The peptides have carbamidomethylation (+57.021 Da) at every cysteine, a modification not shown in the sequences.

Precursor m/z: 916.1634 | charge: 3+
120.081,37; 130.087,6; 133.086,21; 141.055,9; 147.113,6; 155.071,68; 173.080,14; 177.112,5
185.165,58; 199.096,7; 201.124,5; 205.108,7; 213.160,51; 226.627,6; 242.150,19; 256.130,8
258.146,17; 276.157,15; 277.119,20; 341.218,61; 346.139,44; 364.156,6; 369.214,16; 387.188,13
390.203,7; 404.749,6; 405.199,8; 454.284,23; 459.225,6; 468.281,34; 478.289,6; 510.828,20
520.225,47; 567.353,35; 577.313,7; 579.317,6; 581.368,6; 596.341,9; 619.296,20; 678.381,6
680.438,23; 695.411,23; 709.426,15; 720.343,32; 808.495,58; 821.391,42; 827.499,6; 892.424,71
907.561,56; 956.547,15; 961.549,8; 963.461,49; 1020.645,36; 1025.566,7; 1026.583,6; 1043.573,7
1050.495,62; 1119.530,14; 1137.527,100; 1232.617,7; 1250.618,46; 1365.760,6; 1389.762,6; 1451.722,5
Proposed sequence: VIQPSALVVIFESLLSSAATTVDEEK (confident)
Modified residues: none; Share of listed intensity explained: 73%; Precursor neutral mass: 2745.468 Da; Residues whose order the peaks leave open: V1-I2, P4-A6, F11-L14
Peak annotations:
imm(F): 120.081
y(1)-17: 130.087
y(1): 147.113
a(2): 185.165
int SL: 201.124
b(2): 213.160
int IQ: 242.150
int PSA: 256.130
y(2)-18: 258.146
y(2): 276.157
int FE: 277.119
b(3): 341.218
int PSAL: 369.214
y(3)-18: 387.188
int IFE: 390.203
y(3): 405.199
int PSALV: 468.281
y(4): 520.225
int PSALVV: 567.353
b(6)-17: 579.317
b(6): 596.341
y(5): 619.296
b(7): 709.426
y(6): 720.343
b(8): 808.495
y(7): 821.391
y(8): 892.424
b(9): 907.561
y(9): 963.461
b(10): 1020.645
y(10): 1050.495
y(11): 1137.527
y(12): 1250.618

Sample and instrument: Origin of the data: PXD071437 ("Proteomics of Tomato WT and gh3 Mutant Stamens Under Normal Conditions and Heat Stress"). The sample analysed here came from Solanum lycopersicum. Sample details: strain: Micro-Tom; material: stamens from 10 mm floral buds. The proteins underwent trypsin digestion. The instrument in this experiment was Q Exactive.